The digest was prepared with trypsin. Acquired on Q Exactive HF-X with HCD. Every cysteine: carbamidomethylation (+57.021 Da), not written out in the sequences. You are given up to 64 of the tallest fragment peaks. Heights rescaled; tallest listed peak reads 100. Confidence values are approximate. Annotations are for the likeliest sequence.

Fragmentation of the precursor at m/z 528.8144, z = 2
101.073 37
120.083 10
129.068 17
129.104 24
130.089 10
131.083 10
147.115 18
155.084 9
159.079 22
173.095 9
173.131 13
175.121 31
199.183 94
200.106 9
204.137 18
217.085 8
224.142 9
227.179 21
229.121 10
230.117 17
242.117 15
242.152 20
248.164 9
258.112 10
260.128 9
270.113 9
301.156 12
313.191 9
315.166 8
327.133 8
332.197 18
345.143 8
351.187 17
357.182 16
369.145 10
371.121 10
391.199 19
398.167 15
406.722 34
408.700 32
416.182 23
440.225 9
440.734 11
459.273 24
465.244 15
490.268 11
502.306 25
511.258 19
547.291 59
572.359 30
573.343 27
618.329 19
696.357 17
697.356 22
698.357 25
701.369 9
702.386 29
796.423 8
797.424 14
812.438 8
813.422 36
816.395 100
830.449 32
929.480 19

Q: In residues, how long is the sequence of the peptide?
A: Peptide length = 10 residues.

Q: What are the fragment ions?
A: 147.115 y1, 204.137 y2, 332.197 y3, 502.306 y5, 573.343 y6, 702.386 y7, 830.449 y8, 227.179 b2, 129.104 y1-H2O, 130.089 y1-NH3, 812.438 y8-H2O, 813.422 y8-NH3, 406.722 y8-H2O++, 199.183 a2, 242.152 int AGL, 258.112 int EAG, 101.073 Imm-Q

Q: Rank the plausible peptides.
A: LIQEAGLQGK
ID confidence: confident

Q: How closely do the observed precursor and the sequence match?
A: The m/z calculates to 528.8060, so the error is +15.8 ppm.

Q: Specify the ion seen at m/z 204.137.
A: The ion y2 gives the peak at m/z 204.137; it corresponds to the last 2 residues (GK), charge 1+.